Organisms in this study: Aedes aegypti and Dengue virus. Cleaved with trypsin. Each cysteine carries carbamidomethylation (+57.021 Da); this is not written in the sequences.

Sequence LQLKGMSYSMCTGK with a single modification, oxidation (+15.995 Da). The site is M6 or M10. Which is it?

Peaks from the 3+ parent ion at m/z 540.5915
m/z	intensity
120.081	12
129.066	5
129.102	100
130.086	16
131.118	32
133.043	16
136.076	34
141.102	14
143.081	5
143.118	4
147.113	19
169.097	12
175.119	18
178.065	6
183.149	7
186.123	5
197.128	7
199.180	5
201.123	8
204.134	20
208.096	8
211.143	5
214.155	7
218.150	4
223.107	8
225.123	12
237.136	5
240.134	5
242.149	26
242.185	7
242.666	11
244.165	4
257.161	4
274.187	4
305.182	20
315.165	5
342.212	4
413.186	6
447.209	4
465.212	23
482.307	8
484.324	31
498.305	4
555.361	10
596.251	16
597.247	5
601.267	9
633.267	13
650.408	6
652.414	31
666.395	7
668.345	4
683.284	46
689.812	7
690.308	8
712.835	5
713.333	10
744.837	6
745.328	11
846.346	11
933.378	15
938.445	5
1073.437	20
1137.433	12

The peptide is LQLKGM[Oxidation]SYSMCTGK; the site is M6. The observation of y5 at 596.251, y6 at 683.284 and y8 at 933.378 is consistent with M6 and inconsistent with M10.

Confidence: 99%
Marked peaks: y1-H2O at 129.102 | y1-NH3 at 130.086 | immonium C(cam) at 133.043 | immonium Y at 136.076 | y1 at 147.113 | y2-H2O at 186.123 | y2 at 204.134 | a2 at 214.155 | b2-NH3 at 225.123 | b2 at 242.149 | y3 at 305.182 | y4 at 465.212 | y5 at 596.251 | y11-CH4SO^2 at 601.267 | y11^2 at 633.267 | y6 at 683.284 | y12^2 at 689.812 | y12^2+i at 690.308 | y13-H2O^2 at 744.837 | y13-NH3^2 at 745.328 | y7 at 846.346 | y8 at 933.378 | y10-CH4SO at 1073.437 | y10 at 1137.433